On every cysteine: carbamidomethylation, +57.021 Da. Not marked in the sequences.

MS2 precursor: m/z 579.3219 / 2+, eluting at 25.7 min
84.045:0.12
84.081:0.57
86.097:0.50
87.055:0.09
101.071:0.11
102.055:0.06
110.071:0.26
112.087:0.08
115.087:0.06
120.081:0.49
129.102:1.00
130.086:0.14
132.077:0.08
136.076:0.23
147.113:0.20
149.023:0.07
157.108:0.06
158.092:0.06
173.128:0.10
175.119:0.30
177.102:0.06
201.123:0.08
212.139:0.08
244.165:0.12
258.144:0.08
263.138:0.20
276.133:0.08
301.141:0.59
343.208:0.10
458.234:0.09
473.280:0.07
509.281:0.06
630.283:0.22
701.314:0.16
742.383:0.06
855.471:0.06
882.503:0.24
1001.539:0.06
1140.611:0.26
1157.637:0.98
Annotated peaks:
m/z 175.119: y1 +R
m/z 473.280: y4 +GLQ
m/z 1001.539: y9
m/z 742.383: b7
m/z 855.471: b8 +L
m/z 157.108: y1-H2O
m/z 158.092: y1-NH3
m/z 1157.637: prec
m/z 84.045: immonium E-H2O
m/z 86.097: immonium L/I
m/z 87.055: immonium N
m/z 101.071: immonium Q
m/z 102.055: immonium E
m/z 112.087: immonium R-NH3
Matches:
  RNVSVEGLQR (90%)
Chemical formula: C47H84N18O16
Monoisotopic mass: 1156.6313 Da
Error: -1.7 ppm
Intensity explained: 32%
Bonds covered: 5 of 9

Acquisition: organism=Schistosoma mansoni. Experimental condition: material: male head; time: adult, 45 days after mouse infection; sex: male. Enzymatic digestion was performed using trypsin.